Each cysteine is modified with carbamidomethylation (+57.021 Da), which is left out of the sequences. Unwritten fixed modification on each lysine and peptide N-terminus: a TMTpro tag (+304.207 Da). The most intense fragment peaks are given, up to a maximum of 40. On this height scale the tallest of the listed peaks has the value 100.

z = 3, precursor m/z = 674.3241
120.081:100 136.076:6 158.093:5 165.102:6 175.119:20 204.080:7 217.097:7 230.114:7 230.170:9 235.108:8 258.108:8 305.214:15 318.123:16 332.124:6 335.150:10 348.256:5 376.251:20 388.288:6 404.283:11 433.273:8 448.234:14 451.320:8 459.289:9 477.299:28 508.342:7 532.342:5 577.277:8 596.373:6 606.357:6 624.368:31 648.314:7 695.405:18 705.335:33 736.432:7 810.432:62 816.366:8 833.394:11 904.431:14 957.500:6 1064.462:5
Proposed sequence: ATFADFCAQGAEICR, confident, 99%
Mods: only the fixed ones
Molecular formula: C80[13C]7H134N22[15N]2O27S2
Matched intensity: 81%
Bond coverage: 14 of 14
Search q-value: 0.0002
Precursor neutral mass: 2019.950 Da
Order taken from the database: none
Ion assignments: {"175.119": "y1", "335.150": "y2", "448.234": "y3", "577.277": "y4", "648.314": "y5", "705.335": "y6", "833.394": "y7", "904.431": "y8", "1064.462": "y9", "376.251": "b1", "477.299": "b2", "624.368": "b3", "695.405": "b4", "810.432": "b5", "957.500": "b6", "158.093": "y1-NH3", "318.123": "y2-NH3", "816.366": "y7-NH3", "459.289": "b2-H2O", "606.357": "b3-H2O", "348.256": "a1", "596.373": "a3", "258.108": "int GAE", "120.081": "immonium F", "305.214": "cleaved tag"}

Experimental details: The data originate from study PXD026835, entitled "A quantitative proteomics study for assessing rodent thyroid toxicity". Species of origin: Rattus norvegicus. Recorded for this sample: strain: Wistar (RjHan:WI), male; material: liver; fraction: 1. Peptides were produced with trypsin as the protease. MS/MS on Q Exactive HF, fragmentation by HCD.